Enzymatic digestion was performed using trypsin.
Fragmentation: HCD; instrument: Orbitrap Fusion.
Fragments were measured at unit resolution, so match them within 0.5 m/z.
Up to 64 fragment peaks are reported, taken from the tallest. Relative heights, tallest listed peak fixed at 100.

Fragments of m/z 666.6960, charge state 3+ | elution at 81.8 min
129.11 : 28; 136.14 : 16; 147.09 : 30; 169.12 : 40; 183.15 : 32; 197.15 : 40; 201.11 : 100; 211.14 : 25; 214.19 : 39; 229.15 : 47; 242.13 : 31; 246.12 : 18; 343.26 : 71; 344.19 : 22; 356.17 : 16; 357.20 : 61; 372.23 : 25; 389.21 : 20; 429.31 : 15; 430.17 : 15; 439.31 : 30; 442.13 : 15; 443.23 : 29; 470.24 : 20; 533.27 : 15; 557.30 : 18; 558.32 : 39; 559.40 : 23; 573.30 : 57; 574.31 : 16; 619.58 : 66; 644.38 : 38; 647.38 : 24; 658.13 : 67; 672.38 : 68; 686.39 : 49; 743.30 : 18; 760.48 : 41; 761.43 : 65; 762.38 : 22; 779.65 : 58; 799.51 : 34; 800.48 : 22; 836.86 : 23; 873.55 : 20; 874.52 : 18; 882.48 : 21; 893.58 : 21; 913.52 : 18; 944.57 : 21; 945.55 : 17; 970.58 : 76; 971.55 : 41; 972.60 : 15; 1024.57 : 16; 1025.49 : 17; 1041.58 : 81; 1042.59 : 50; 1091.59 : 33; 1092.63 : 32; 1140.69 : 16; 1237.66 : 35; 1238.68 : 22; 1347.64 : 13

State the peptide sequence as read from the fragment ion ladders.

In neutral form, the 3+ precursor at m/z 666.6960 has a mass of 1997.066 Da.

The y series goes from the C-terminus, and its starting value is water plus a proton (19.018):
y1 147.09: +128.07 = K/Q
y2 246.12: +99.03 = V
y3 343.26: +97.14 = P
y5 558.32: +215.06 = maybe K/Q + S, or N + T; order not shown
y6 686.39: +128.07 = K/Q
y7 799.51: +113.12 = L/I
y8 913.52: +114.01 = N
y9 970.58: +57.06 = G
y10 1041.58: +71.00 = A
y11 1140.69: +99.11 = V
y12 1237.66: +96.97 = P
From the last y ion to the intact peptide (MH+): 760.41 = an unassigned stretch

Start at 1.007 (a proton) and follow the b series from the N-terminus:
b2 229.15: +228.14 = maybe D + L/I, or E + V, or M + P, or N + N; order not shown
b3 357.20: +128.05 = K/Q
b4 470.24: +113.04 = L/I
b5 557.30: +87.06 = S
b7 761.43: +204.13 = maybe C + T, or F + G, or G + M(+15.99); order not shown

Putting the steps together: [gap 228.14](K/Q)LS[gap 204.13]PVAGNL(K/Q)[gap 215.06]PV(K/Q). This is not a full sequence. L is written for L/I.

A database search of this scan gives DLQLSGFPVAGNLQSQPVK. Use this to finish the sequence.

The gap of 228.14 is DL, calculated 228.111.
The gap of 204.13 is GF, calculated 204.090.
The gap of 215.06 is SQ, calculated 215.091.
Calculated mass 1997.058 Da; observed 1997.066 Da.

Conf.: very high
Matched peaks: 201.11 (a2); 1041.58 (y10); 970.58 (y9); 343.26 (y3); 619.58 (y12^2); 761.43 (b7); 357.20 (b3); 1042.59 (y10 isotope); 686.39 (y6); 229.15 (b2); 971.55 (y9 isotope); 558.32 (y5); 1237.66 (y12); 799.51 (y7); 147.09 (y1); 129.11 (y1-H2O); 211.14 (b2-H2O); 762.38 (b7 isotope); 800.48 (y7 isotope); 1238.68 (y12 isotope); 470.24 (b4); 246.12 (y2); 913.52 (y8); 557.30 (b5); 743.30 (b7-H2O); 1024.57 (y10-NH3); 1140.69 (y11)